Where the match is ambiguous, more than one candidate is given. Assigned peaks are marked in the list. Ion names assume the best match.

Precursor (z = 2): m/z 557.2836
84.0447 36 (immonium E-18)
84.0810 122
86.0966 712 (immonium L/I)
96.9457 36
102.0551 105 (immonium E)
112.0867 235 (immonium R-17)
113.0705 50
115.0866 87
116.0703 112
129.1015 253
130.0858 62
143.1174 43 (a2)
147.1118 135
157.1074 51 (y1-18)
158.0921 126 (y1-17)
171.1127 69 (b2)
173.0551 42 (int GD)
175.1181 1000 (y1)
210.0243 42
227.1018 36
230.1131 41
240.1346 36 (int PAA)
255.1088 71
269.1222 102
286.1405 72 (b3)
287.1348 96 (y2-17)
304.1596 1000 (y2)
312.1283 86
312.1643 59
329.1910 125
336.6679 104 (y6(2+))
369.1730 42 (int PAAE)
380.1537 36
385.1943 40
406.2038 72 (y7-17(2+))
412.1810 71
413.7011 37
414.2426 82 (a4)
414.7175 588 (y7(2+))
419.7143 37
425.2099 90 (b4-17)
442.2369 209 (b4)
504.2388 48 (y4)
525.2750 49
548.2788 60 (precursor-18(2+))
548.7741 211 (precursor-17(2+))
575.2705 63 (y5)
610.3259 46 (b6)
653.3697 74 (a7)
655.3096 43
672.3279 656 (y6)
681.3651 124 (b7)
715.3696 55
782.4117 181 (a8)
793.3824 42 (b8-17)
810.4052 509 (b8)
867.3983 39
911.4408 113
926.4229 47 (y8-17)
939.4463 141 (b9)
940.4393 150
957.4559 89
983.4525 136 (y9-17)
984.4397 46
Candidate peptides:
#1 LGDRPAAEER: very strong
Mods: none | Molecular formula: C45H76N16O17 | Monoisotopic mass: 1112.5574 Da | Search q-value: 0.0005 | Precursor neutral mass: 1112.553 Da

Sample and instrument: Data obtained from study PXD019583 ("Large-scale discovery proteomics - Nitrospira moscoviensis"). Sampled organism(s): Nitrospira moscoviensis. Conditions of this sample: run type: fraction series; strain: M-1; genome: NZ_CP011801.1; material: cells; medium: NOB mineral salts medium with nitrite; setting: membrane bioreactor, steady state; extract: soluble protein fraction, high pH reversed-phase fractionated; fraction: high pH fraction 1. Peptides were generated by digestion with trypsin. Instrument | Q Exactive.